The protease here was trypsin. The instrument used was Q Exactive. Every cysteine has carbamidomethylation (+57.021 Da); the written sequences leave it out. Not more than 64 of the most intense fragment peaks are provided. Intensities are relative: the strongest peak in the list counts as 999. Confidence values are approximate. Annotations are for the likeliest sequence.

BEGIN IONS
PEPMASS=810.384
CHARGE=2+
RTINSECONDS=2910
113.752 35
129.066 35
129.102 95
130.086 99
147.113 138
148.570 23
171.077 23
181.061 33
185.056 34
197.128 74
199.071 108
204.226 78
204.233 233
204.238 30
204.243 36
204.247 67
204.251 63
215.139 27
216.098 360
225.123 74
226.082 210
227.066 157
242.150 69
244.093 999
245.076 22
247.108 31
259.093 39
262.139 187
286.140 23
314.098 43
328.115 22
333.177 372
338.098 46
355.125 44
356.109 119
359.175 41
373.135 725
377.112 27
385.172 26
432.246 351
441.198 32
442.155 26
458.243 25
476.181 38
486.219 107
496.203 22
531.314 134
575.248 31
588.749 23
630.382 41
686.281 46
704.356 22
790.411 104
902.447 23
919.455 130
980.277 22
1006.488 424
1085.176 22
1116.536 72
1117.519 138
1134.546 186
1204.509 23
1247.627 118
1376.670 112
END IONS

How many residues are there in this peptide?
Peptide length = 14 residues.

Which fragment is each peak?
y1 = 147.113, y2 = 262.139, y3 = 333.177, y4 = 432.246, y5 = 531.314, y6 = 630.382, y7 = 790.411, y8 = 919.455, y9 = 1006.488, y10 = 1134.546, y11 = 1247.627, y12 = 1376.670, b2 = 244.093, b3 = 373.135, b4 = 486.219, y1-H2O = 129.102, y1-NH3 = 130.086, y10-H2O = 1116.536, y10-NH3 = 1117.519, b2-H2O = 226.082, b2-NH3 = 227.066, b3-H2O = 355.125, b3-NH3 = 356.109, a2 = 216.098, int. LQ = 242.150, int. EE = 259.093, int. VAD = 286.140, int. CVV = 359.175, int. SEC = 377.112, int. CVVV = 458.243, int. SECV = 476.181

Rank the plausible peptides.
NEELQSECVVVADK (0.99)

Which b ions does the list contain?
b2, b3 and b4.

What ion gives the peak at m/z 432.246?
The ion observed at m/z 432.246 is y4. It represents the last 4 residues (VADK), charge 1+.

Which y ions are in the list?
y1, y2, y3, y4, y5, y6, y7, y8, y9, y10, y11 and y12.